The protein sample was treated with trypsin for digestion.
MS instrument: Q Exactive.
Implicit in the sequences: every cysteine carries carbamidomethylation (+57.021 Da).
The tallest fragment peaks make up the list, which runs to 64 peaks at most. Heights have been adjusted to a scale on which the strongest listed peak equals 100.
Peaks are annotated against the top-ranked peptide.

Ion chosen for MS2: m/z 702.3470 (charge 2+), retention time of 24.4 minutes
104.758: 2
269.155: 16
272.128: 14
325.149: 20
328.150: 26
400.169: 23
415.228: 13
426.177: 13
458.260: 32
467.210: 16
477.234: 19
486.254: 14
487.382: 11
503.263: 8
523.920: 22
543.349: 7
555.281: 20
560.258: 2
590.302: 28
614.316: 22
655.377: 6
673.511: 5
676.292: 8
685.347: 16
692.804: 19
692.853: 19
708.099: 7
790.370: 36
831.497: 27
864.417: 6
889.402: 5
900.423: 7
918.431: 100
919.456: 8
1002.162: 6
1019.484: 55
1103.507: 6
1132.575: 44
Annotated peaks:
272.128: b3
458.260: a5
486.254: b5
503.263: y5
590.302: y6
614.316: b7
685.347: b8
790.370: y8
900.423: y10-H2O
918.431: y10
1019.484: y11
1103.507: b12
1132.575: y12
Leading candidate: AAEITGAAESAMGPK
P(correct): 99%
Mods: none
Elemental formula: C58H98N16O22S
Calculated mass: 1402.6762 Da
Cleavages seen: 8 of 14
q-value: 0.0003
Measured neutral mass: 1402.679 Da